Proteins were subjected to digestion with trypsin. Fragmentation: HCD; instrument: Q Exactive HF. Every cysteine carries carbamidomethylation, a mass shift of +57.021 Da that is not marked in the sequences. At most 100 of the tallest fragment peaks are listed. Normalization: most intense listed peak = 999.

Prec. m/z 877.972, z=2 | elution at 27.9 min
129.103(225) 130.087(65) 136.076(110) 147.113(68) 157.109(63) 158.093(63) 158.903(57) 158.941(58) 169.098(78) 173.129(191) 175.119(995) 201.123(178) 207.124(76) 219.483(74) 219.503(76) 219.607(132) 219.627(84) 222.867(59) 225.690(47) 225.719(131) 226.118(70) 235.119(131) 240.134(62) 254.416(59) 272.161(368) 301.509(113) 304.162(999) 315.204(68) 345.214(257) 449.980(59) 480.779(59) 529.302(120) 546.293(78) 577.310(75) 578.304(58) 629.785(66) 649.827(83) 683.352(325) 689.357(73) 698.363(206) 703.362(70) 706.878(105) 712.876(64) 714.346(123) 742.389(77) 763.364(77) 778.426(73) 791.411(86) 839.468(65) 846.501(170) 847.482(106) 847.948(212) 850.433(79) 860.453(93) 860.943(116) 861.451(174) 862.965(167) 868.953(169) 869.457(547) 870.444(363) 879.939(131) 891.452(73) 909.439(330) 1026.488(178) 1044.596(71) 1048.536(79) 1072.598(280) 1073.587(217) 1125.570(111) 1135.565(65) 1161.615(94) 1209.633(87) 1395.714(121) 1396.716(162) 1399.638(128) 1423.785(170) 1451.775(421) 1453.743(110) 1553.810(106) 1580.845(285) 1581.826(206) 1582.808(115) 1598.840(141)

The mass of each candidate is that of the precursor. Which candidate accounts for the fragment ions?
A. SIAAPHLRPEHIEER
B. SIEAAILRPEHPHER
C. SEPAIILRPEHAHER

Answer: A, SIAAPHLRPEHIEER.

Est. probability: 0.99
Matched peaks: 304.162 is y2 | 175.119 is y1 | 869.457 is precursor-NH3++ | 1451.775 is b13 | 272.161 is b3 | 909.439 is y7 | 683.352 is y5 | 1580.845 is b14 | 1072.598 is b10 | 698.363 is y11-NH3++ | 173.129 is a2 | 201.123 is b2 | 846.501 is b8 | 1423.785 is a13 | 868.953 is precursor-H2O++ | 1396.716 is y11-NH3 isotope | 235.119 is internal-PH | 1395.714 is y11-NH3 | 706.878 is y11++ | 1161.615 is y9-NH3 | 1209.633 is b11 | 649.827 is y10-NH3++ | 1048.536 is y8-NH3 | 546.293 is y4 | 169.098 is internal-AP | 742.389 is y12++ | 207.124 is internal-PH-CO | 577.310 is b6 | 1044.596 is a10 | 157.109 is y1-H2O | 158.093 is y1-NH3 | 240.134 is internal-AAP